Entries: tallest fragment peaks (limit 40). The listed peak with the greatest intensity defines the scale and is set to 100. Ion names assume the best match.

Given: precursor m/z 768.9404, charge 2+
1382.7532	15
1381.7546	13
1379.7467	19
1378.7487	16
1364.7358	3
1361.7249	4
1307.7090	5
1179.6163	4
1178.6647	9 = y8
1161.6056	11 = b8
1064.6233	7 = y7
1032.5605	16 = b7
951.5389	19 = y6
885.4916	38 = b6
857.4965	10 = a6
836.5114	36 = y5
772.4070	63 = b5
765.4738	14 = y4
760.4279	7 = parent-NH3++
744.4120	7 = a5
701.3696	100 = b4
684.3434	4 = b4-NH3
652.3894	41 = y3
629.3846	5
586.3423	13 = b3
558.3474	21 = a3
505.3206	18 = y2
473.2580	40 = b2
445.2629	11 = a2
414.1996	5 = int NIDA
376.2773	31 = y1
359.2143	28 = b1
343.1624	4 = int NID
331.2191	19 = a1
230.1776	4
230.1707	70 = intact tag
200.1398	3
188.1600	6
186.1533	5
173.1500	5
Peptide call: [TMT6plex]-ENIDAIFEK[TMT6plex]
Certainty: confident
Chemical formula: C64[13C]8H115N13[15N]2O21; Monoisotopic mass: 1535.8601 Da; Precursor error: +4.0 ppm; Share of listed intensity explained: 86%; Cleavages seen: 8 of 8; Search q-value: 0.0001; Protein match: Sporulation protein YtfJ (Dhaf_0908, B8FY84); Precursor neutral mass: 1535.866 Da; Residues the ladder does not order: none

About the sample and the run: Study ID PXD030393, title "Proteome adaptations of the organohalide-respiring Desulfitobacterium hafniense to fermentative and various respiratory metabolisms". This sample is of Desulfitobacterium hafniense DCB-2 origin. Recorded for this sample: strain: DCB-2; material: cells; extract: OFF-Gel peptide fraction; fraction: 01. Cleaved with trypsin. Peptides were fragmented with HCD and the spectra were recorded on Orbitrap Fusion Lumos.